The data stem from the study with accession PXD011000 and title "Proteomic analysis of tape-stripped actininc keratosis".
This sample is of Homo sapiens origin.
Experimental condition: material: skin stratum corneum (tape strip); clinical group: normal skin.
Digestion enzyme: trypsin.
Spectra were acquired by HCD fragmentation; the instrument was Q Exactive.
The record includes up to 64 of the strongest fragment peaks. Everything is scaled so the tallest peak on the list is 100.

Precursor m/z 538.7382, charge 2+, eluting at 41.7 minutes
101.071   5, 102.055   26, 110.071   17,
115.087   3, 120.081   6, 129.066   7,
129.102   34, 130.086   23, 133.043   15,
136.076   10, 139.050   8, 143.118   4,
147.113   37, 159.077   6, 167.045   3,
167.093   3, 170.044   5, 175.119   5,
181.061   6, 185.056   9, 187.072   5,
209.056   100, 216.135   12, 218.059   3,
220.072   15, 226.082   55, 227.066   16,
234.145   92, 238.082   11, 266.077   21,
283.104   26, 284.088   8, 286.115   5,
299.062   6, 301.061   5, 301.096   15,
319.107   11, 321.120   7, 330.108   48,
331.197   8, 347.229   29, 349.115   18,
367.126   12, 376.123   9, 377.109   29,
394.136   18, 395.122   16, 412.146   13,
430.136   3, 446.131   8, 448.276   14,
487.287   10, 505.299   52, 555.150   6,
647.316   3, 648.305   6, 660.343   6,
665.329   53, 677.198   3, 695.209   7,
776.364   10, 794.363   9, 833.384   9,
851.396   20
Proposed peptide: QD[Dehydrated]GEC[Carbamidomethyl]GTLSK (0.90)
Formula: C42H69N13O18S; Calculated mass: 1075.4604 Da; Error: +1.3 ppm; Matched intensity: 71%; Cleavages seen: 8 of 9; Species: Homo sapiens; Neutral mass: 1075.462 Da
Annotated peaks: b(2)-NH3 at 209.056, y(2) at 234.145, b(2) at 226.082, y(6) at 665.329, y(5) at 505.299, y(1) at 147.113, y(1)-H2O at 129.102, y(3) at 347.229, b(3) at 283.104, immonium E at 102.055, y(1)-NH3 at 130.086, b(3)-NH3 at 266.077, y(8) at 851.396, b(4)-H2O at 394.136, b(4)-NH3 at 395.122, int(C[Carbamidomethyl]GT-H2O) at 301.096, immonium C(cam) at 133.043, y(4) at 448.276, b(4) at 412.146, y(2)-H2O at 216.135, int(C[Carbamidomethyl]GT) at 319.107, y(7)-H2O at 776.364, y(5)-H2O at 487.287, y(8)-H2O at 833.384, int(D[Dehydrated]GE) at 284.088, int(GT) at 159.077, y(6)-NH3 at 648.305, b(5)-NH3 at 555.150, a(1) at 101.071, int(GE) at 187.072, y(6)-H2O at 647.316, int(C[Carbamidomethyl]G) at 218.059